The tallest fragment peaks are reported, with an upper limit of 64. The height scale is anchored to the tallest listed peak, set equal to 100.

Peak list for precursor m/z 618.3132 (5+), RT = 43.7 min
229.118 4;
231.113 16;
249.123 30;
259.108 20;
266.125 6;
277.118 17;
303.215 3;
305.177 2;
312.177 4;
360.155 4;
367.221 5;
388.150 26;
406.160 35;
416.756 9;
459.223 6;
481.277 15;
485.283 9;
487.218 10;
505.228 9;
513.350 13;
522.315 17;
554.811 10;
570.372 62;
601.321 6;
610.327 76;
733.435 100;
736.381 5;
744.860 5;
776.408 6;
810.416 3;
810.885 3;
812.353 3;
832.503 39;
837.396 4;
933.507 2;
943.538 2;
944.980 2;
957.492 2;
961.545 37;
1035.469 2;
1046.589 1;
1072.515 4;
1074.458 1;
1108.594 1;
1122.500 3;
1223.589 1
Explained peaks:
312.177  y2
522.315  y4
305.177  y5(2+)
810.416  y7
957.492  y8
1072.515  y9
736.381  y13(2+)
266.125  b2
744.860  b13(2+)
837.396  b15(2+)
Possible peptides:
1. HQAVQLPREGQEDQGLTKDFSNSPLHR (prob. 0.90)
Calculated monoisotopic mass: 3086.5282 Da
Precursor error: +0.5 ppm
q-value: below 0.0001
Taxon: Mus musculus
Residues the ladder does not order: H1-Q2, A3-D13, L16-K18, S21-N22, P24-L25, H26-R27

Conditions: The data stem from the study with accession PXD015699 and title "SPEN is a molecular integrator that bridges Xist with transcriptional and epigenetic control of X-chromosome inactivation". Taxonomy: Mus musculus. Sample details: material: nuclear extract; extract: GFP-trap immunoprecipitate. Digestion enzyme: trypsin. For these measurements the instrument was Q Exactive HF-X and fragmentation was done by HCD.